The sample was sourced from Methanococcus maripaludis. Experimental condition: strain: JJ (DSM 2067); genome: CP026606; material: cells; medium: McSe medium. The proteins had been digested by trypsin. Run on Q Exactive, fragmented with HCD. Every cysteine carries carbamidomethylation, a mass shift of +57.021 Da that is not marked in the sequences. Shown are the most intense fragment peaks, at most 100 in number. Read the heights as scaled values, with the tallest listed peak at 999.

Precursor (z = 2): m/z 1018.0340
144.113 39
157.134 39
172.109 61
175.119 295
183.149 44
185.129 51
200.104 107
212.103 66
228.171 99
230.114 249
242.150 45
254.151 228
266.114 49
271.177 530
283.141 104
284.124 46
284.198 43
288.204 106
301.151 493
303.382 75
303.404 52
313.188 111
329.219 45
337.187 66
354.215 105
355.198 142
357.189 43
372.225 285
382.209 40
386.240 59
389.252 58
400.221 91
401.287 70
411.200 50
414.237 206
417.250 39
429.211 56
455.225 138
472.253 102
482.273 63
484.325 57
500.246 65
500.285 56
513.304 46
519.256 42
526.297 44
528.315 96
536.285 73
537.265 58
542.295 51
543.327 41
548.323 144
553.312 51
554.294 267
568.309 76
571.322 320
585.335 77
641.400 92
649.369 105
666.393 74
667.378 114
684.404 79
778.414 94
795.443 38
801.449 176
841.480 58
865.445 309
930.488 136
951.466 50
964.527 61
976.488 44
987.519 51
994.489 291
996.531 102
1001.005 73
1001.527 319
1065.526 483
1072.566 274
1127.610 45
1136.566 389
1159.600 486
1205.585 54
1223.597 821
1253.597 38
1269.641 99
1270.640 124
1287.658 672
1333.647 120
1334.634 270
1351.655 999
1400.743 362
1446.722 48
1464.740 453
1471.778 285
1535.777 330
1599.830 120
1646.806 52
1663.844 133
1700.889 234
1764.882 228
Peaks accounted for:
- y1 +R, 175.119
- y2 +L, 288.204
- y3 +L, 401.287
- y4 +M[Oxidation], 548.323
- y6 +TE, 778.414
- y7 +S, 865.445
- y8 +E, 994.489
- y9 +A, 1065.526
- y10 +A, 1136.566
- y11 +S, 1223.597
- y12 +Q, 1351.655
- y13 +I, 1464.740
- y14 +A, 1535.777
- y15 +Q, 1663.844
- y16 +T, 1764.882
- b2 +VK[Carbamyl], 271.177
- b3 +T, 372.225
- b4 +Q, 500.285
- b5 +A, 571.322
- b6 +I, 684.404
- y4-CH4SO, 484.325
- y7-CH4SO, 801.449
- y8-CH4SO, 930.488
- y9-CH4SO, 1001.527
- y10-CH4SO, 1072.566
- y11-CH4SO, 1159.600
- y11-H2O, 1205.585
- y12-CH4SO, 1287.658
- y12-H2O, 1333.647
- y12-NH3, 1334.634
- y13-CH4SO, 1400.743
- y13-H2O, 1446.722
- y14-CH4SO, 1471.778
- y15-CH4SO, 1599.830
- y15-NH3, 1646.806
- y16-CH4SO, 1700.889
- b2-NH3, 254.151
- b3-H2O, 354.215
- b3-NH3, 355.198
- b4-H2O, 482.273
- b5-H2O, 553.312
- b5-NH3, 554.294
- b6-H2O, 666.393
- b6-NH3, 667.378
- b7-NH3, 795.443
- a5, 543.327
- internal AI-CO, 157.134
- internal QA-CO, 172.109
- internal AI, 185.129
- internal QA, 200.104
- internal TQ-H2O, 212.103
- internal TQ, 230.114
- internal IQ, 242.150
- internal TQA-H2O, 283.141
- internal TQA, 301.151
- internal QAI, 313.188
- internal AIQS, 400.221
- internal TQAI, 414.237
- internal K[Carbamyl]TQA, 472.253
Best candidate: VK[Carbamyl]TQAIQSAAESTEM[Oxidation]LLR (confidence 0.90)
Modified residues: carbamylation on K2 and oxidation on M15 | Formula: C84H147N25O31S | Error: +5.8 ppm | Share of listed intensity explained: 83% | Order not fixed by the main ion series: V1-K2, T13-E14